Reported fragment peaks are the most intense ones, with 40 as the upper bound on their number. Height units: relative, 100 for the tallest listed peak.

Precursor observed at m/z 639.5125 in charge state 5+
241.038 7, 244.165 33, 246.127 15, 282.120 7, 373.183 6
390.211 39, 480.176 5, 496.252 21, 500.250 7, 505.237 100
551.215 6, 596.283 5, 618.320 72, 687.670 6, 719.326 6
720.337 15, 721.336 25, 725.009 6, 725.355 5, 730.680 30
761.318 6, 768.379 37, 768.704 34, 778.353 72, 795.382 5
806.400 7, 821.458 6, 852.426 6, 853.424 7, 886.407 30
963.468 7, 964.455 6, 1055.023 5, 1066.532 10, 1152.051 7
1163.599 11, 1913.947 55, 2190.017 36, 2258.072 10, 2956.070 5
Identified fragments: 390.21 y_3 +NTR, 505.24 y_4 +D, 618.32 y_5 +L, 778.35 y_6 +C[Carbamidomethyl], 282.12 b_2 +H[Carbamidomethyl]S, 496.25 b_4 +TI, 886.41 b_7 +FEN, 500.25 b_8 2+ +L, 687.67 b_17 3+, 2190.02 b_18 +E, 730.68 b_18 3+, 1152.05 b_19 2+ +L, 768.38 b_19 3+, 373.18 y_3-NH3, 761.32 y_6-NH3
Match: H[Carbamidomethyl]STIFENLANKADRDQYELLC[Carbamidomethyl]LDNTR
Confidence: outside chance, 20%
Other contenders: [Carbamidomethyl]-HSTIFENLANKADRDQYELLC[Carbamidomethyl]LDNTR (outside chance, 20%)
Too few site-determining ions to place the modification firmly.

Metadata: The material is from Homo sapiens. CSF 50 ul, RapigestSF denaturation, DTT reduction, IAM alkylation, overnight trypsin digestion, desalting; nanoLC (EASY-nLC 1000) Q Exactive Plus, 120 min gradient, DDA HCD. Sample conditions: material: cerebrospinal fluid. enzyme=trypsin. Multiply charged fragments may be listed at their singly charged m/z, since the data were charge-deconvoluted.